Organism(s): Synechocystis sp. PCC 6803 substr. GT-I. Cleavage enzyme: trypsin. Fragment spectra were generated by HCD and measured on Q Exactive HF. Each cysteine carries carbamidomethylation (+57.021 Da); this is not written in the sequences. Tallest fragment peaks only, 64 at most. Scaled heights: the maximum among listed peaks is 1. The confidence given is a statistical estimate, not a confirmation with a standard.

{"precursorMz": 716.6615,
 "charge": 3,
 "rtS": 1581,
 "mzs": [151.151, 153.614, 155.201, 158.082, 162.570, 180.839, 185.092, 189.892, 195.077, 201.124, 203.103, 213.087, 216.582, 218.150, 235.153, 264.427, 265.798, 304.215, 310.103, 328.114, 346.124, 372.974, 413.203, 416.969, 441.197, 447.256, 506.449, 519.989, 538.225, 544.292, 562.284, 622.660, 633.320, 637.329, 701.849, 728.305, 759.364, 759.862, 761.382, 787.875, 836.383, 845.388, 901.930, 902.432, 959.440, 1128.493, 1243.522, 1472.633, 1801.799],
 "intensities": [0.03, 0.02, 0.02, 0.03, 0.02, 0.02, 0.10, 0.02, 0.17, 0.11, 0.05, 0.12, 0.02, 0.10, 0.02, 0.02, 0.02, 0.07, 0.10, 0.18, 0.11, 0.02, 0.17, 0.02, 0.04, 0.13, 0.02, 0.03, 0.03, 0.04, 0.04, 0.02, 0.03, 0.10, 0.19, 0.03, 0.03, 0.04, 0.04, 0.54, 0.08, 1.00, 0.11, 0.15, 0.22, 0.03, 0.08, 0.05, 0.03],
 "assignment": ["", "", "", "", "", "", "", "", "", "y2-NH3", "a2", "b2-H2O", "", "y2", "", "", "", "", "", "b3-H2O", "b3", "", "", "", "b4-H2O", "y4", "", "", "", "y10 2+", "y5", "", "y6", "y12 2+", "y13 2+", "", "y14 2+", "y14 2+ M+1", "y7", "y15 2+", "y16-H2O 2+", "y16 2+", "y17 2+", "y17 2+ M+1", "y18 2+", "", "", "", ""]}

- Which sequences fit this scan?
  ETDIN[Deamidated]GDEADRGIQADTQAK, 99%

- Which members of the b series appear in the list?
  b3.

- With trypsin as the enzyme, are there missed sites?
  It contains 1, located after R11.